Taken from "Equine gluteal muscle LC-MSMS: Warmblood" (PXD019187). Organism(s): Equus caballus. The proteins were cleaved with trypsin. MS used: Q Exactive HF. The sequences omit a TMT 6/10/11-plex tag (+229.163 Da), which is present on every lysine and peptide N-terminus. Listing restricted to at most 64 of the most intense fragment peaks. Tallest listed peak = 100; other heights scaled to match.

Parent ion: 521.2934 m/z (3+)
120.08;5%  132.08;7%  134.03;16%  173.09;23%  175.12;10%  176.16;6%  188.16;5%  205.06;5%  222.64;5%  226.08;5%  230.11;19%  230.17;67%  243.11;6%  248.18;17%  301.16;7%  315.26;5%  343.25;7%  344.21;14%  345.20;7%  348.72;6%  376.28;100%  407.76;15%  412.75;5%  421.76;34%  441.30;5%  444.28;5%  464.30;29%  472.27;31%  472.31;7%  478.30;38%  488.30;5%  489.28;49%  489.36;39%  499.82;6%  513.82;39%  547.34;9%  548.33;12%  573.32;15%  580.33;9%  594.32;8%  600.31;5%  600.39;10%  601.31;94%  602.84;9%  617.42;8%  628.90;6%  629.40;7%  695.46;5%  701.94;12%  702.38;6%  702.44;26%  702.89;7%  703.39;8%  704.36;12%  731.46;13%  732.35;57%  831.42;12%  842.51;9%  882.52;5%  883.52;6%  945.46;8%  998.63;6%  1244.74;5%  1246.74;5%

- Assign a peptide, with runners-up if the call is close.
  #1 NQEMVNQIK, probability 0.99

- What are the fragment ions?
  376.28 is y1; 601.31 is b3; 230.17 is intact tag; 732.35 is b4; 489.36 is y2; 472.27 is b2; 573.32 is a3; 344.21 is b1; 731.46 is y4; 831.42 is b5; 704.36 is a4; 600.39 is y3-17; 617.42 is y3; 945.46 is b6; 444.28 is a2

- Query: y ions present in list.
  y1, y2, y3 and y4.

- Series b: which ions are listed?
  b1, b2, b3, b4, b5 and b6.